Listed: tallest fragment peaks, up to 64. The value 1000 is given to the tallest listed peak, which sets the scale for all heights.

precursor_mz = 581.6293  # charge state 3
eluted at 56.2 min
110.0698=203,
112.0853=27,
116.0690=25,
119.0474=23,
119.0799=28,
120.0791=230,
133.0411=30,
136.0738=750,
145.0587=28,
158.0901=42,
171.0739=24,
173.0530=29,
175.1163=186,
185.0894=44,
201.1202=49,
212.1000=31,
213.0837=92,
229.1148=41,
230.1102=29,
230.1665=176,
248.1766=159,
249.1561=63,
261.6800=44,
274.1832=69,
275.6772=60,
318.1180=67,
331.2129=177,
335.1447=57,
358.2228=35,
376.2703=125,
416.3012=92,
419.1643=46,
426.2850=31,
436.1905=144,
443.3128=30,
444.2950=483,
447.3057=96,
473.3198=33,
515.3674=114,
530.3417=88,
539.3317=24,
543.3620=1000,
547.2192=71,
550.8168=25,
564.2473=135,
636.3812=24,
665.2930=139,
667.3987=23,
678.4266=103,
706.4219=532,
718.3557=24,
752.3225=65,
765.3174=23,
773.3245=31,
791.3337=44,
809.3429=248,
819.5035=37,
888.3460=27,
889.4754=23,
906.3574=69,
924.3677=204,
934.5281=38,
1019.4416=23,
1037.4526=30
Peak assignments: [(112.0853, "imm R-17"), (133.0411, "imm C(cam)"), (136.0738, "imm Y"), (145.0587, "internal-GS"), (158.0901, "y1-17"), (173.0530, "internal-DG"), (175.1163, "y1"), (201.1202, "internal-LD-28"), (212.1000, "internal-TQ-18"), (229.1148, "internal-LD"), (230.1102, "internal-TQ"), (230.1665, "intact tag"), (318.1180, "y2-17"), (331.2129, "b1"), (335.1447, "y2"), (416.3012, "a2"), (419.1643, "y3-17"), (426.2850, "b2-18"), (436.1905, "y3"), (444.2950, "b2"), (515.3674, "a3"), (543.3620, "b3"), (547.2192, "y4-17"), (564.2473, "y4"), (665.2930, "y5"), (678.4266, "a4"), (706.4219, "b4"), (752.3225, "y6"), (791.3337, "y7-18"), (809.3429, "y7"), (819.5035, "b5"), (906.3574, "y8-18"), (924.3677, "y8"), (934.5281, "b6"), (1019.4416, "y9-18"), (1037.4526, "y9")]
ID: (tmt)-TIVYLDGSTQTC(cam)R - high
Molecular formula: C71[13C]4H124N19[15N]O25S
Intensity explained: 76%
Bonds covered: 12 of 12
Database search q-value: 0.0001
Residues the ladder does not order: none

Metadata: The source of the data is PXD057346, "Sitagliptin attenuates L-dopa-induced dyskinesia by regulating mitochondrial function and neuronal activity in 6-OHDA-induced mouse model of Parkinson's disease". In terms of species, the sample is from Mus musculus. Striatal proteins digested on S-Trap with trypsin/LysC, TMT 11-plex labelled, pooled, high-pH reversed-phase fractionated into 24 fractions; nanoLC on C18 with Orbitrap Exploris 240 plus FAIMS Pro (CV -45/-60), HCD MS/MS. Conditions of this sample: run type: fraction series; material: striatum; mixed conditions: vehicle + L-dopa and sitagliptin + L-dopa; fraction: fraction 01. Digestion protease: trypsin. For these measurements the instrument was Orbitrap Exploris 240 and fragmentation was done by HCD.